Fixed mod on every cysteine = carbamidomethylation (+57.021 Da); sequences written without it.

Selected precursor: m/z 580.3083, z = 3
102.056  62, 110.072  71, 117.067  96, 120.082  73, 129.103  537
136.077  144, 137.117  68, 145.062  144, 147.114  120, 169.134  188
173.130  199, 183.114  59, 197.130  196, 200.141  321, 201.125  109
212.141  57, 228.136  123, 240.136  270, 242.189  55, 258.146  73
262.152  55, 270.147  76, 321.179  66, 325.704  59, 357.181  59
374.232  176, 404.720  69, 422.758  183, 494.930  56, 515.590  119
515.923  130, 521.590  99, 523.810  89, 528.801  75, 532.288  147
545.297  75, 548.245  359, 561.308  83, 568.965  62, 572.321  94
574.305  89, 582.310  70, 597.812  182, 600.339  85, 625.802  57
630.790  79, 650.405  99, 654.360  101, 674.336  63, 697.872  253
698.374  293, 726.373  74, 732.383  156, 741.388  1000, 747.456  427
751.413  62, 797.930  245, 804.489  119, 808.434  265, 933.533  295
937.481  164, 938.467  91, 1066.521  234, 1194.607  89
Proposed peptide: GSLSSLKEEGGLYRDK
Est. probability: 0.99
Theoretical neutral mass: 1737.8897 Da; Error: +7.7 ppm; Intensity explained: 51%; Protein match: Protein misato homolog 1 (MSTO1, Q9BUK6); Protein positions: 74-89; Organism: Homo sapiens; Order not shown by the fragments: G1-S2, G11-D15
Labelled peaks:
ion	m/z
y1 +K	147.11
y6	751.41
y7 +G	808.43
y7++	404.72
y8 +E	937.48
y9 +E	1066.52
y10++ +K	597.81
y11++ +L	654.36
y12++ +S	697.87
y13++ +S	741.39
y14++ +L	797.93
y14+++	532.29
b2 +GS	145.06
b3 +L	258.15
b6 +SSL	545.30
y1-H2O	129.10
y13-H2O++	732.38
b3-H2O	240.14
a2	117.07
precursor-H2O+++	574.31
internal GGL	228.14
internal EGGL	357.18
E immonium	102.06
Y immonium	136.08
y12++ isotope	698.37

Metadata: The sample was obtained from Homo sapiens. Sample details: extract: whole proteome; method: triplex SILAC (light/medium/heavy), basic reversed-phase fractionation, Q Exactive; silac mix: light DMSO, medium lenalidomide 1 uM, heavy lenalidomide 10 uM; fraction: 21. The enzyme used for digestion was trypsin. Frag. method: HCD.